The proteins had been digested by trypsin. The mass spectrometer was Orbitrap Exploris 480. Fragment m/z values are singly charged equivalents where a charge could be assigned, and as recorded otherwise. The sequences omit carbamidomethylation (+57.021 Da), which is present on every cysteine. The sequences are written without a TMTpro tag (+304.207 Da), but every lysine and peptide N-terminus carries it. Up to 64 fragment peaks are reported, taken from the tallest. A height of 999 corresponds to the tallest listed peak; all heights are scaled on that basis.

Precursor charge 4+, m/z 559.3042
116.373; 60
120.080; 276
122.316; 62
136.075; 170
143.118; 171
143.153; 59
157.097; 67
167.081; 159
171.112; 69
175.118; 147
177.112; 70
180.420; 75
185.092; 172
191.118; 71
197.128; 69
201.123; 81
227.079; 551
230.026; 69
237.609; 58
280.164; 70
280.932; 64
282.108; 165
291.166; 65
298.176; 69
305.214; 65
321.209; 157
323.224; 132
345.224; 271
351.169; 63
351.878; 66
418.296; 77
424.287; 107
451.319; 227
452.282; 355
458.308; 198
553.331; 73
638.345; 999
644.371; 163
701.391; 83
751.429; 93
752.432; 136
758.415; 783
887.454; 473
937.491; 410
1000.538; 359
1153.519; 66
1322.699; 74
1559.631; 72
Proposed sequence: FEGIADPSLLEGGGELGIR (prob. 0.99)
Mods: only the fixed ones
Formula: C93[13C]7H161N23[15N]2O32
Theoretical neutral mass: 2233.1915 Da
Mass error: -1.7 ppm
Explained intensity: 68%
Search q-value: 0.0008
Order not shown by the fragments: E2-G3, A5-D6, P7-L9, G14-E15, G17-I18
Explained peaks: 120.080 immonium F, 143.118 int GI-CO, 157.097 int PS-CO, 167.081 int PS-H2O, 171.112 int GI, 175.118 y1, 185.092 int PS, 201.123 int SL, 280.164 int PSL-H2O, 298.176 int PSL, 305.214 cleaved tag, 345.224 y3, 424.287 a1, 452.282 b1, 458.308 y4, 553.331 a2, 638.345 b3, 644.371 y6, 701.391 y7, 751.429 b4, 758.415 y8, 887.454 y9, 937.491 b6, 1000.538 y10